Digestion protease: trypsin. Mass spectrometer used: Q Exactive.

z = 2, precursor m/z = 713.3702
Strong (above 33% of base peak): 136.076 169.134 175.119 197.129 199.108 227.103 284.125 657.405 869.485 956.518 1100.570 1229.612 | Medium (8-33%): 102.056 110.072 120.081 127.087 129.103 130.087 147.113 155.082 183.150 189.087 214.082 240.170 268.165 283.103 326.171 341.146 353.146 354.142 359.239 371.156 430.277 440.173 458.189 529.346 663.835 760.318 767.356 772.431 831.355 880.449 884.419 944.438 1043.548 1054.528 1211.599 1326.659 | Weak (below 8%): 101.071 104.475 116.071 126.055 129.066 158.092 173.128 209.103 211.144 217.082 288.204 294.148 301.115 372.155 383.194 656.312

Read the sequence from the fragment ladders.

Charge 2+ and m/z 713.3702 put the neutral mass of the precursor at 1424.726 Da.

y series, read from the C-terminus, starting from water plus a proton (19.018):
y1 175.119: +156.101 = R
y2 288.204: +113.085 = L/I
y3 359.239: +71.035 = A
y4 430.277: +71.038 = A
y5 529.346: +99.069 = V
y6 657.405: +128.059 = Q
y7 772.431: +115.026 = D
y8 869.485: +97.054 = P
y9 956.518: +87.033 = S
y10 1043.548: +87.030 = S
y11 1100.570: +57.022 = G
y12 1229.612: +129.042 = E
y13 1326.659: +97.047 = P
Final y -> MH+: 99.07 = V

b series (read from the N-terminus; start 1.007, a proton):
b2 197.129: +196.122 = possibly P + V
b3 326.171: +129.042 = E
b4 383.194: +57.023 = G

The spectrum matches VPEGSSPDQVAALR, whose calculated mass is 1424.726 Da. The mass differences alone cannot distinguish L from I.

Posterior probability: 0.99
Matched peaks: 101.071: imm. Q | 102.056: imm. E | 158.092: y1-NH3 | 169.134: a2 | 175.119: y1 | 197.129: b2 | 199.108: int. PE-CO | 227.103: int. PE | 284.125: int. PEG | 288.204: y2 | 326.171: b3 | 341.146: int. PDQ | 359.239: y3 | 383.194: b4 | 430.277: y4 | 458.189: int. PEGSS | 529.346: y5 | 657.405: y6 | 663.835: y13^2 | 772.431: y7 | 869.485: y8 | 956.518: y9 | 1043.548: y10 | 1100.570: y11 | 1211.599: y12-H2O | 1229.612: y12 | 1326.659: y13
Likely co-fragmented peptide: SEGPIIASTDYM[+15.9949]K (2+, m/z 714.34): 147.113: y1 | 217.082: b2 | 294.148: y2 | 371.156: b4 | 760.318: y6 | 831.355: y7 | 944.438: y8